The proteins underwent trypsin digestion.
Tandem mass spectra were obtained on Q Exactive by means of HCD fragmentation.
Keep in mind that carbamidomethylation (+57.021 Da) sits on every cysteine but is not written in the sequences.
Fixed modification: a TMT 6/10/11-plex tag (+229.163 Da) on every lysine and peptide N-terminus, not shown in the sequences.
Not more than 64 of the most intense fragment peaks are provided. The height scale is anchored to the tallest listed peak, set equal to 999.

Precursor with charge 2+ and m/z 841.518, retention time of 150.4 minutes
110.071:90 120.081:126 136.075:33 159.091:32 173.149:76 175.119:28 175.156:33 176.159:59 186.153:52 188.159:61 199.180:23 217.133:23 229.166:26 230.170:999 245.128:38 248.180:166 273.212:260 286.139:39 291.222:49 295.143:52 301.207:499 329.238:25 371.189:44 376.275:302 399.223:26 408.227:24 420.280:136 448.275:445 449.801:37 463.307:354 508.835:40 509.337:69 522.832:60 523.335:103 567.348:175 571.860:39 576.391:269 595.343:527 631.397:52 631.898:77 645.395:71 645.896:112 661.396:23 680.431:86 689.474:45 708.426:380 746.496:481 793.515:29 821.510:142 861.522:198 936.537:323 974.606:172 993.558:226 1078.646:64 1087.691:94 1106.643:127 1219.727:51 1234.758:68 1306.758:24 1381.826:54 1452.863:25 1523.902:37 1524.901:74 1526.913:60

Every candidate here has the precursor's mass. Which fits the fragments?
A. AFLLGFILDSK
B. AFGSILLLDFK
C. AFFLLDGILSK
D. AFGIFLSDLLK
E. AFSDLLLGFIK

Best fit: C

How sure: firm, 99%
Peaks accounted for: 120.081: immonium F; 230.170: whole tag; 273.212: a1; 286.139: int LDG; 295.143: int FF; 301.207: b1; 376.275: y1; 399.223: int LLDG; 408.227: int FFL; 420.280: a2; 448.275: b2; 463.307: y2; 567.348: a3; 576.391: y3; 595.343: b3; 680.431: a4; 689.474: y4; 708.426: b4; 746.496: y5; 793.515: a5; 821.510: b5; 861.522: y6; 936.537: b6; 974.606: y7; 993.558: b7; 1078.646: a8; 1087.691: y8; 1106.643: b8; 1219.727: b9; 1234.758: y9; 1306.758: b10; 1381.826: y10